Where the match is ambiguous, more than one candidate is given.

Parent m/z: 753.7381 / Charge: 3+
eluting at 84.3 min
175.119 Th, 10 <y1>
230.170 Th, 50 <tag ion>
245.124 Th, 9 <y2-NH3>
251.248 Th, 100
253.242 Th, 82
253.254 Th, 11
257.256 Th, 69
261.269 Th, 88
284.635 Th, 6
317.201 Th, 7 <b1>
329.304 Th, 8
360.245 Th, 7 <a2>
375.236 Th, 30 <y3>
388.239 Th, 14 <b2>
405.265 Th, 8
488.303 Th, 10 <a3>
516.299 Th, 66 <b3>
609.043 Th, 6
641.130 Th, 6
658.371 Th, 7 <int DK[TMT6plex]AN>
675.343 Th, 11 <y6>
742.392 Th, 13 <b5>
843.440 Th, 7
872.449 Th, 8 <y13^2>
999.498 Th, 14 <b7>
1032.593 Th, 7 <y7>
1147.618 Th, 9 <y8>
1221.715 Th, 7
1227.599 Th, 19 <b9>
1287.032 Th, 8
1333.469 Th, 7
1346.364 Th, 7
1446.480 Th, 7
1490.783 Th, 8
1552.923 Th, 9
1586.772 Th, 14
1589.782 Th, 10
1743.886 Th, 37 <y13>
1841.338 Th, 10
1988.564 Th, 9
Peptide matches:
- [TMT6plex]-SAQPEEQLDK[TMT6plex]ANDISR - confident, 99%
Mods: a TMT 6/10/11-plex tag on the N-terminus and a TMT 6/10/11-plex tag on K10
Chemical formula: C89[13C]8H161N25[15N]2O34
Monoisotopic mass: 2258.1908 Da
Bonds covered: 10 of 15
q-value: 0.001
Protein: Nesprin-1 (MGAL_10B092269, A0A8B6GHV0)
Residues: 1492-1507
Taxon: Mytilus galloprovincialis

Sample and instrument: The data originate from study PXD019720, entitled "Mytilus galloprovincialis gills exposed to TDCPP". The specimen is from Mytilus galloprovincialis. Sample conditions: run type: fraction series; material: gills; mixed conditions: control, solvent control (acetone) and TDCPP 10 µg/L at 7 and 28 days; extract: high pH reversed-phase peptide fraction; fraction: fraction 2. Digestion: trypsin. Acquisition was done on LTQ Orbitrap Elite.